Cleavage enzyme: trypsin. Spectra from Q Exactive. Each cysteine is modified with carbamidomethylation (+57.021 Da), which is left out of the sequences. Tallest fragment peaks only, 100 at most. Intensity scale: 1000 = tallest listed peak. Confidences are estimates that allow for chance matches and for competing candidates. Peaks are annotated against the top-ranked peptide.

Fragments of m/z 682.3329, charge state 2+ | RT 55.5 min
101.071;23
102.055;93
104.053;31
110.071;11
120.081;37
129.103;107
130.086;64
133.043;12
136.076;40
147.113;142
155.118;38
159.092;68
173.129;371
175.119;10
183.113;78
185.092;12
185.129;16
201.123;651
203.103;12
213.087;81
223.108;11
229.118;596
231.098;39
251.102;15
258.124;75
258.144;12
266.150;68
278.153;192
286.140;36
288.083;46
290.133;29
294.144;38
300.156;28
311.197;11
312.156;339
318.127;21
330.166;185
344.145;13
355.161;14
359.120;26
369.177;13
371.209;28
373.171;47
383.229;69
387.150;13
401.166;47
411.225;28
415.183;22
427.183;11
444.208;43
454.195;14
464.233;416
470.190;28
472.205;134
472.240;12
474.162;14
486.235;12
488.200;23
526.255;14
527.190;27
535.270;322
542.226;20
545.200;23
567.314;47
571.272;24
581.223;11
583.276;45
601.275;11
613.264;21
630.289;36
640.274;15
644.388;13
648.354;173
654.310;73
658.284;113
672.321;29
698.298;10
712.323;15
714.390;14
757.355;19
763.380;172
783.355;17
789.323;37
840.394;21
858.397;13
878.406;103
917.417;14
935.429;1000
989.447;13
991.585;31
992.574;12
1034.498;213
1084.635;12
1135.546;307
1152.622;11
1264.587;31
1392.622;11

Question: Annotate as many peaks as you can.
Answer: 102.055 = Imm-E; 104.053 = Imm-M; 129.103 = y(1)-H2O; 130.086 = y(1)-NH3; 147.113 = y(1); 159.092 = Imm-W; 185.129 = internal IA; 201.123 = a(2); 203.103 = internal ET-CO; 213.087 = internal ET-H2O; 229.118 = b(2); 231.098 = internal ET; 258.124 = internal AW; 258.144 = internal TVG; 278.153 = y(2); 288.083 = internal GDD; 290.133 = internal WM-CO; 300.156 = internal DIA; 312.156 = b(3)-H2O; 318.127 = internal WM; 330.166 = b(3); 344.145 = internal DDI; 371.209 = internal IAW; 373.171 = internal TVGD; 387.150 = internal VGDD; 401.166 = internal GDDI; 411.225 = b(4)-H2O; 415.183 = internal DDIA; 464.233 = y(3); 486.235 = internal DIAW; 535.270 = y(4); 583.276 = b(6)-H2O; 648.354 = y(5); 698.298 = b(7)-H2O; 763.380 = y(6); 878.406 = y(7); 917.417 = y(8)-H2O; 935.429 = y(8); 1034.498 = y(9); 1135.546 = y(10); 1264.587 = y(11)

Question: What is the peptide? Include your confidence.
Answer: VETVGDDIAWMK (very high)

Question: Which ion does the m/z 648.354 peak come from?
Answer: What appears at m/z 648.354 is y(5), namely the last 5 residues (IAWMK), charge 1+.

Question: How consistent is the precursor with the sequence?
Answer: From the calculated m/z, 682.3318, an error of +1.7 ppm follows.